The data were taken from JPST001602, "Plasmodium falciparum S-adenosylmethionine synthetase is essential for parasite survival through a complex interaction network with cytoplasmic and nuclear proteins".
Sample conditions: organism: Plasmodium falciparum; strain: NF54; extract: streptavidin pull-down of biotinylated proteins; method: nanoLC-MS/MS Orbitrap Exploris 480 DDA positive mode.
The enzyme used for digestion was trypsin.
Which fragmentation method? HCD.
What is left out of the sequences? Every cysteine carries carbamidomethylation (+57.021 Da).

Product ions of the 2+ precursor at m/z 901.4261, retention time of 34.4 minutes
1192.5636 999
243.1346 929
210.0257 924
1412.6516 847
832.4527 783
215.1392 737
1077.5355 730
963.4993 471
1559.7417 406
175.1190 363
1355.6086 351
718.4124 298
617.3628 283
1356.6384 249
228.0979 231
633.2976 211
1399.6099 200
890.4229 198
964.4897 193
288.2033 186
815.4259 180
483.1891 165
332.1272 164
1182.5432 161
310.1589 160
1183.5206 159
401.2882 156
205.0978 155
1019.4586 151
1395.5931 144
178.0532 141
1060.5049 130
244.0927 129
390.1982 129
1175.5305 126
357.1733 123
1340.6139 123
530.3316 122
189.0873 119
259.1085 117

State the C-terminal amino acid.
Arginine (R)

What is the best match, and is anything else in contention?
#1 LEFGYDNMNTSEILR [confident]

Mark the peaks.
y1 (175.12); internal TS (189.09); internal FG (205.10); a2 (215.14); b2 (243.13); y2 (288.20); b3 (390.20); y3 (401.29); internal FGYD (483.19); y4 (530.33); y5 (617.36); y6 (718.41); y7-17 (815.43); y7 (832.45); y8 (963.50); y9-17 (1060.50); y9 (1077.54); y10-17 (1175.53); y10 (1192.56); y12 (1412.65)

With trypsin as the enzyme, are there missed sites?
There are none.

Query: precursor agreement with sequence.
By calculation the m/z is 901.4249, which means an error of +1.3 ppm.

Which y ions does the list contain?
y1, y2, y3, y4, y5, y6, y7, y8, y9, y10 and y12.

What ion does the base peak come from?
m/z 1192.5636 = y10; the last 10 residues (DNMNTSEILR), charge 1+.